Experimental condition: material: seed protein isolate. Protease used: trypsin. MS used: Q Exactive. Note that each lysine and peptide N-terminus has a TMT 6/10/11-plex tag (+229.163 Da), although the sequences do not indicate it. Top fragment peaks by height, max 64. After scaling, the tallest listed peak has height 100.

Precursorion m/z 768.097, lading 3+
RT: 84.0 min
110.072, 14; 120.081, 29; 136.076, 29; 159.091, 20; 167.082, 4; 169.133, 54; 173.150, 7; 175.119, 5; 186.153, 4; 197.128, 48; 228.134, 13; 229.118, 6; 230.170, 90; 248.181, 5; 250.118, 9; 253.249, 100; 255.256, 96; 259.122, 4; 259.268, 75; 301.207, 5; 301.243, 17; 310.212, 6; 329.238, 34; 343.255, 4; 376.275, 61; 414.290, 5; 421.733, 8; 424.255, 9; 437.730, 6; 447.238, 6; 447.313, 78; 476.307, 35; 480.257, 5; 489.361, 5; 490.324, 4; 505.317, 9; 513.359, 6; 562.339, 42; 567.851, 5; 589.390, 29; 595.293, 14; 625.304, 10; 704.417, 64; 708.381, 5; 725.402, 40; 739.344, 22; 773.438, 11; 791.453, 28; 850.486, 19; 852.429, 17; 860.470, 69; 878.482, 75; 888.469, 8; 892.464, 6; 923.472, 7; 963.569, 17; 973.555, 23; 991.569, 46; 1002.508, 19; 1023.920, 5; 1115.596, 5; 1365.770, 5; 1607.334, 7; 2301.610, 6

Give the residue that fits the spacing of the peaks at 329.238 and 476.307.
A gap of 147.069 fits phenylalanine (F), residue mass 147.068.

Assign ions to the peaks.
  376.275 y(1)
  447.313 y(2)
  562.339 y(3)
  725.402 y(4)
  888.469 y(5)
  1002.508 y(6)
  1115.596 y(7)
  329.238 b(1)
  476.307 b(2)
  589.390 b(3)
  704.417 b(4)
  791.453 b(5)
  878.482 b(6)
  991.569 b(7)
  708.381 y(4)-17
  773.438 b(5)-18
  860.470 b(6)-18
  973.555 b(7)-18
  301.243 a(1)
  850.486 a(6)
  963.569 a(7)
  169.133 int. PV-28
  197.128 int. PV
  228.134 int. IN
  229.118 int. LD
  310.212 int. LPV
  424.255 int. PVIN
  120.081 imm F
  136.076 imm Y
  230.170 intact tag

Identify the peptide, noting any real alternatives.
* VFLDSSLPVINYYDAK (confidence 99%)

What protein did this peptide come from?
UMP-CMP kinase (KIW84_046236, A0A9D5AYB1, Pisum sativum), residues 162 to 177.

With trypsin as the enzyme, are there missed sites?
Missed cleavages: none.